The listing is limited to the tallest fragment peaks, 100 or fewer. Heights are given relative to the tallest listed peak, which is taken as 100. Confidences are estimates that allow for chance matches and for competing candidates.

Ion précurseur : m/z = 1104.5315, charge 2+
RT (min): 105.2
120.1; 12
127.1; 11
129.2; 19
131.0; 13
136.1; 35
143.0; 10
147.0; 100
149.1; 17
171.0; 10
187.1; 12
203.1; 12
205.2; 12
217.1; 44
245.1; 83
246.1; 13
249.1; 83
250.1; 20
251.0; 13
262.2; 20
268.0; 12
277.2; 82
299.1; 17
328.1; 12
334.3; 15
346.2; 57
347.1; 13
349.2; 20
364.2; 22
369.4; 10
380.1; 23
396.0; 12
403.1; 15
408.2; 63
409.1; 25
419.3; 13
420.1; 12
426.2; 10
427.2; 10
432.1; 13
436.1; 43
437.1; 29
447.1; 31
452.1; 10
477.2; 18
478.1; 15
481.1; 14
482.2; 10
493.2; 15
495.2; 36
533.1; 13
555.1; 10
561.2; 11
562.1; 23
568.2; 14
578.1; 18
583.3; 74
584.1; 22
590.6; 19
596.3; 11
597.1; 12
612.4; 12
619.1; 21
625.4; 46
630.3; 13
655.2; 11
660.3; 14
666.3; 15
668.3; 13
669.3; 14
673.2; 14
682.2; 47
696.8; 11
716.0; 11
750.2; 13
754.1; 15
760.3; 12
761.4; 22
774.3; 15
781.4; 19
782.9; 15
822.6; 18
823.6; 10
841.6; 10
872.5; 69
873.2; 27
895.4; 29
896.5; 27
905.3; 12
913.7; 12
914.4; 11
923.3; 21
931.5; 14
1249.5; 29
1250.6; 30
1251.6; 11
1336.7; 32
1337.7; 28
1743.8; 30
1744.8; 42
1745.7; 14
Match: IYSTPFYSPQENVVFSSSR 0.99
Calculated monoisotopic mass: 2207.0535 Da
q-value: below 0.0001
From protein: Homeobox protein Hox-C6 (Hoxc6, P10629)
Observed mass: 2207.048 Da
Assignments:
m/z 262.2: y2
m/z 349.2: y3
m/z 436.1: y4
m/z 583.3: y5
m/z 682.2: y6
m/z 781.4: y7
m/z 895.4: y8
m/z 1249.5: y11
m/z 625.4: y11(2+)
m/z 1336.7: y12
m/z 1743.8: y15
m/z 277.2: b2
m/z 364.2: b3
m/z 562.1: b5
m/z 245.1: y2-17
m/z 346.2: b3-18
m/z 447.1: b4-18
m/z 249.1: a2
m/z 931.5: a8
m/z 872.5: b7 or y15(2+)
m/z 120.1: F immonium
m/z 136.1: Y immonium
m/z 584.1: y5 iso1
m/z 1337.7: y12 iso1

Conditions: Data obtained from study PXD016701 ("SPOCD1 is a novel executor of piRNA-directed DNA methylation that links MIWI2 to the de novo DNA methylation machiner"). Derived from Mus musculus. The sample: material: foetal testis; time: embryonic day 16.5; genotype: Spocd1 HA-tagged (Spocd1HA/+); treatment: benzonase; extract: anti-HA immunoprecipitation. Peptides were produced with trypsin as the protease. Fragmentation was carried out by HCD, with Orbitrap Fusion Lumos as the instrument. Fragment masses are of low resolution, good to about 0.5 m/z.